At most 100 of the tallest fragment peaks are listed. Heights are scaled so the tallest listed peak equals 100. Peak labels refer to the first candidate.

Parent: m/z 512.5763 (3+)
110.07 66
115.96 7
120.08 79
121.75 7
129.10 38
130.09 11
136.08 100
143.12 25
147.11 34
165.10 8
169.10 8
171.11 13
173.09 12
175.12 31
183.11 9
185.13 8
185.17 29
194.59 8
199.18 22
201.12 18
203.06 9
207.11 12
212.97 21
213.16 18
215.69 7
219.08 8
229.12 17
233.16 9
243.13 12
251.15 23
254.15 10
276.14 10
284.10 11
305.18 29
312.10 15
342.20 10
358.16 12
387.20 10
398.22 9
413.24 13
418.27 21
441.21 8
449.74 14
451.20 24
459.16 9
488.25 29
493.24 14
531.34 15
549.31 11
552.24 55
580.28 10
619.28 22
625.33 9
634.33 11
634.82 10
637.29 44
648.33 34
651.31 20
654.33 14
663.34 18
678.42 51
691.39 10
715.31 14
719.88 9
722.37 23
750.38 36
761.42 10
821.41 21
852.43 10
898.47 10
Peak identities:
y1 +R: 175.12
y3 +M(ox)E: 451.20
y4 +T: 552.24
y5 +Y: 715.31
y5^2+: 358.16
b4: 493.24
b5 +S: 580.28
b6 +G: 637.29
b7 +L: 750.38
b8 +A: 821.41
y3-64: 387.20
y4-64: 488.25
y5-64: 651.31
y7-18^2+: 441.21
b6-18: 619.28
a2: 229.12
imm H: 110.07
imm Y: 136.08
Matches:
  (fo)-DIVHSGLAYTM(ox)ER (low)
Precursor neutral mass: 1534.707 Da

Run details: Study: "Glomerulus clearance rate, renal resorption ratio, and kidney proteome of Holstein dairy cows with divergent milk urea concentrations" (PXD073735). Origin (species): Bos taurus. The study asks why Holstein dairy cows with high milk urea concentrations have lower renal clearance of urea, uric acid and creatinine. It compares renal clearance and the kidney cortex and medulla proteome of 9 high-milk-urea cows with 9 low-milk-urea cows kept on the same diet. Experimental condition: strain: German Holstein; material: kidney cortex and medulla; medium: total mixed ration, 15% crude protein. The peptides result from digestion with trypsin. The peptides were measured on Q Exactive HF.